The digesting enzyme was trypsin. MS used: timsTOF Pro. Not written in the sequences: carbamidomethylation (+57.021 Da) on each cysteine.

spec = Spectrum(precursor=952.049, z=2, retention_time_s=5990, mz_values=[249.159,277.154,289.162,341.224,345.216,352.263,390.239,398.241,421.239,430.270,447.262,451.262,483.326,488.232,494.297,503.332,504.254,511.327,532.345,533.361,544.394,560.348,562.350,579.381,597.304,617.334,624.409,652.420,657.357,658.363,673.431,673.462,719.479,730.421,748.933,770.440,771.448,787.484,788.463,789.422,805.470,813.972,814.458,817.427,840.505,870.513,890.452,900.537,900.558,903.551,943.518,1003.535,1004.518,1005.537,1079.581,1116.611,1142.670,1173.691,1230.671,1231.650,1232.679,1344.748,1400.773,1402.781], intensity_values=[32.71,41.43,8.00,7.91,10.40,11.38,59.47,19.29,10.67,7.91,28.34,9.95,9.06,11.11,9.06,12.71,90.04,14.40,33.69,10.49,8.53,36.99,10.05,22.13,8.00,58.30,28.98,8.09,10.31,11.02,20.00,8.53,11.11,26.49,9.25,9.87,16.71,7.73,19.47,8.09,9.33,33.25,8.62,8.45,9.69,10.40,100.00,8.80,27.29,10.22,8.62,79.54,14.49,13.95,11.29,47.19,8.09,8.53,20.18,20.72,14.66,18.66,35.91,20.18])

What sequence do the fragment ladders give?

Precursor m/z 952.049, charge 2+, neutral mass 1902.083 Da.

y ladder, starting at 19.018 for water plus a proton, read from the C-terminus:
y2 289.162: +270.144 = a gap that may be N + R (this step gives no order)
y4 504.254: +215.092 = a gap that may be N + T, or Q + S (this step gives no order)
y5 617.334: +113.080 = L/I
y6 730.421: +113.087 = L/I
y7 890.452: +160.031 = C(+57.02)
y8 1003.535: +113.083 = L/I
y9 1116.611: +113.076 = L/I
y10 1230.671: +114.060 = N
y12 1400.773: +170.102 = a gap that may be A + V, or G + L/I (this step gives no order)
Whole peptide (MH+) minus the last y ion: 502.32 = a stretch of undetermined residues

Starting from a proton (1.007), the b series reads from the N-terminus:
b2 277.154: +276.147 = a gap that may be L/I + Y (this step gives no order)
b3 390.239: +113.085 = L/I
b4 503.332: +113.093 = L/I
b5 560.348: +57.016 = G
b6 673.431: +113.083 = L/I
b7 787.484: +114.053 = N
b8 900.558: +113.074 = L/I

Reading, N- to C-terminus: [gap 276.147]LLGLNLLCLL[gap 215.092][gap 270.144] (unresolved stretches are given as masses). L stands for leucine or isoleucine, which have the same mass.

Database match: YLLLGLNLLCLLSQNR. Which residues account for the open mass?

YL accounts for the 276.147 gap (calc. 276.147).
SQ accounts for the 215.092 gap (calc. 215.091).
NR accounts for the 270.144 gap (calc. 270.144).
The whole peptide comes to 1902.076 Da, against 1902.083 measured.

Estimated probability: 0.99
Assigned peaks:
249.16  a2
277.15  b2
289.16  y2
390.24  b3
398.24  int LGLN
503.33  b4
504.25  y4
560.35  b5
617.33  y5
673.43  b6
730.42  y6
770.44  b7-NH3
787.48  b7
805.47  y14-NH3^2
813.97  y14^2
870.51  y15^2
890.45  y7
900.56  b8
943.52  precursor-NH3^2
1003.54  y8
1116.61  y9
1230.67  y10
1400.77  y12